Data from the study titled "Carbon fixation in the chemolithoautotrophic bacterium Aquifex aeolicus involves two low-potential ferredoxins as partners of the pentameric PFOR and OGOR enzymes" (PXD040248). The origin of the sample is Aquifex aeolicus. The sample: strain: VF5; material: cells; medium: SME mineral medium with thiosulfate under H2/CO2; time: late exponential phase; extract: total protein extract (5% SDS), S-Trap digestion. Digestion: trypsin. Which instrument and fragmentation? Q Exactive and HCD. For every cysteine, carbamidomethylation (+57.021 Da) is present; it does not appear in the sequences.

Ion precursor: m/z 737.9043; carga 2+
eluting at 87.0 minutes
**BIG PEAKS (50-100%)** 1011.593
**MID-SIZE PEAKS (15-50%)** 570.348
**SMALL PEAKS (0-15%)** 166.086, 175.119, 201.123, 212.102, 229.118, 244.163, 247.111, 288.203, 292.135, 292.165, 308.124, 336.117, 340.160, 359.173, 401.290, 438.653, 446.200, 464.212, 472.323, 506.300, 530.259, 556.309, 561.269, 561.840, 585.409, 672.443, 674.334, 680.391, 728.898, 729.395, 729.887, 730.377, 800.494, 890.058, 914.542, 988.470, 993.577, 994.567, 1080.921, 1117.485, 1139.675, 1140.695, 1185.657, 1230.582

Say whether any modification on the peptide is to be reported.
None.

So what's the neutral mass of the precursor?
That works out to 1473.794 Da: (m/z − 1.00728) × 2.

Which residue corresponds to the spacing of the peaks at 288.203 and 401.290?
The spacing of 113.087 matches leucine or isoleucine (L/I), whose residue mass is 113.084.

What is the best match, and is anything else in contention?
* DGYKPNQSIAILR	99%

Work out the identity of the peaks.
175.12: y_1, 201.12: internal-SI, 212.10: internal-PN, 288.20: y_2, 292.17: internal-YK, 308.12: a_3, 336.12: b_3, 340.16: internal-PNQ, 401.29: y_3, 446.20: b_4-H2O, 464.21: b_4, 472.32: y_4, 506.30: y_9++, 561.27: b_5, 561.84: y_10-NH3++, 570.35: y_10++, 585.41: y_5, 672.44: y_6, 680.39: y_12++, 728.90: prec-H2O++, 729.40: prec-NH3++, 800.49: y_7, 914.54: y_8, 993.58: y_9-H2O, 994.57: y_9-NH3, 1011.59: y_9

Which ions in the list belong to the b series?
b3, b4 and b5.

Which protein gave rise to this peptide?
Large ribosomal subunit protein uL22 (rplV, O66436), residues 13 to 25.

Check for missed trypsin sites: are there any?
Missed sites: 0.

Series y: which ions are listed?
y1, y2, y3, y4, y5, y6, y7, y8, y9, y10 and y12.